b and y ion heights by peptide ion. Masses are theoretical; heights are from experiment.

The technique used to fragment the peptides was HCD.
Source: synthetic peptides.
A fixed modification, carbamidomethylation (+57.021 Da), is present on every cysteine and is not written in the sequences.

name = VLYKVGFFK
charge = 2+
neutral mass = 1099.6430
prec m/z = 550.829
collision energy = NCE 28
Ion m/z, relative abundance, assignment
147.113, 11, y1
213.160, 29, b2
294.181, 6, y2
363.221, 3, y6 2+
376.223, 3, b3
441.250, 3, y3
444.753, 31, y7 2+
498.271, 15, y4
501.295, 38, y8 2+
504.318, 2, b4
597.340, 28, y5
603.386, 4, b5
660.408, 2, b6
725.434, 30, y6
807.476, 5, b7
888.498, 100, y7
954.545, 4, b8
1001.582, 15, y8
$$$$

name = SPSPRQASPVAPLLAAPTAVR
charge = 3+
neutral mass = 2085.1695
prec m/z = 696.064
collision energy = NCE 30
Ion m/z, relative abundance, assignment
175.119, 8, y1
185.092, 6, b2
272.124, 2, b3
272.166, 3, y5 2+
362.690, 4, b7 2+
406.206, 6, b8 2+
454.733, 20, b9 2+
504.267, 21, b10 2+
504.814, 29, y10 2+
539.786, 32, b11 2+
543.325, 69, y5
588.312, 47, b12 2+
614.362, 57, y6
644.854, 23, b13 2+
685.399, 100, y7
701.396, 10, b14 2+
724.374, 7, b7
736.915, 7, b15 2+
798.483, 66, y8
811.406, 26, b8
911.567, 18, y9
1007.527, 26, b10
1008.620, 61, y10
1078.564, 76, b11
1288.701, 5, b13
$$$$

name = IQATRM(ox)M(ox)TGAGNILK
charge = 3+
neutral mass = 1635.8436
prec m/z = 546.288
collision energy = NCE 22
Ion m/z, relative abundance, assignment
147.113, 1, y1
242.150, 19, b2
260.197, 1, y2
313.187, 2, b3
359.189, 1, b6 2+
432.707, 1, b7 2+
483.231, 2, b8 2+
511.742, 1, b9 2+
534.265, 1, y10 2+
544.345, 1, y5
612.315, 2, y11 2+
615.382, 1, y6
632.792, 1, b12 2+
662.839, 11, y12 2+
672.404, 3, y7
689.334, 6, b13 2+
698.358, 100, y13 2+
762.387, 23, y14 2+
773.452, 1, y8
$$$$

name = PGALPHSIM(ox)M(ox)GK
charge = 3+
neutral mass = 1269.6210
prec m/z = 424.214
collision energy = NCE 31
Ion m/z, relative abundance, assignment
147.113, 35, y1
155.081, 38, b2
204.134, 18, y2
226.119, 43, b3
287.161, 58, b6 2+
330.677, 27, b7 2+
339.203, 58, b4
351.170, 18, y3
387.219, 8, b8 2+
418.194, 31, y7 2+
436.255, 66, b5
460.737, 17, b9 2+
466.720, 100, y8 2+
498.205, 17, y4
534.254, 10, b10 2+
558.781, 9, y10 2+
587.291, 52, y11 2+
611.289, 14, y5
698.321, 45, y6
835.380, 13, y7
932.433, 20, y8
$$$$

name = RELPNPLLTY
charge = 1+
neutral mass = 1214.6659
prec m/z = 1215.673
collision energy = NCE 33
Ion m/z, relative abundance, assignment
283.129, 12, y2
286.151, 44, b2
399.235, 45, b3
496.288, 15, b4
606.350, 53, y5
610.331, 100, b5
707.383, 10, b6
817.445, 33, y7
820.468, 23, b7
930.529, 21, y8
933.552, 24, b8
1034.599, 62, b9
$$$$

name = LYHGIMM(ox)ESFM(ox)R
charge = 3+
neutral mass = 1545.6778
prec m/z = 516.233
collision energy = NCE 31
Ion m/z, relative abundance, assignment
175.119, 21, y1
235.115, 9, y3 2+
277.155, 9, b2
278.631, 8, y4 2+
322.154, 24, y2
343.152, 3, y5 2+
358.183, 3, b6 2+
414.214, 26, b3
416.670, 9, y6 2+
431.701, 10, b7 2+
469.223, 65, y3
471.235, 49, b4
496.222, 8, b8 2+
556.255, 88, y4
584.319, 62, b5
635.773, 6, y10 2+
685.297, 100, y5
715.360, 69, b6
832.333, 17, y6
862.395, 17, b7
991.438, 7, b8
$$$$

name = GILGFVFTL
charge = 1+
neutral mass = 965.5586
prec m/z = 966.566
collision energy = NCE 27
Ion m/z, relative abundance, assignment
233.150, 25, y2
341.218, 41, b4
380.218, 34, y3
488.287, 100, b5
587.355, 100, b6
734.424, 37, b7
835.471, 47, b8
$$$$

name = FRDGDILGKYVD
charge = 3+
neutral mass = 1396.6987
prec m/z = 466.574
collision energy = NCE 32
Ion m/z, relative abundance, assignment
134.045, 9, y1
233.113, 1, y2
296.130, 2, b5 2+
304.177, 3, b2
347.692, 2, y6 2+
396.177, 3, y3
476.225, 2, b4
524.271, 2, y4
581.293, 24, y5
583.304, 5, b10 2+
591.252, 100, b5
694.377, 6, y6
704.336, 37, b6
817.420, 4, b7
874.442, 2, b8
1002.537, 2, b9
$$$$

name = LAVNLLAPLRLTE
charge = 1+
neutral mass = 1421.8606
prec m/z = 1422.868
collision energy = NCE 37
Ion m/z, relative abundance, assignment
185.128, 51, b2
249.108, 7, y2
284.197, 29, b3
398.240, 100, b4
511.324, 67, b5
518.293, 15, y4
624.408, 11, b6
728.430, 27, y6
799.467, 16, y7
912.551, 12, y8
1025.635, 10, y9
1061.683, 26, b10
$$$$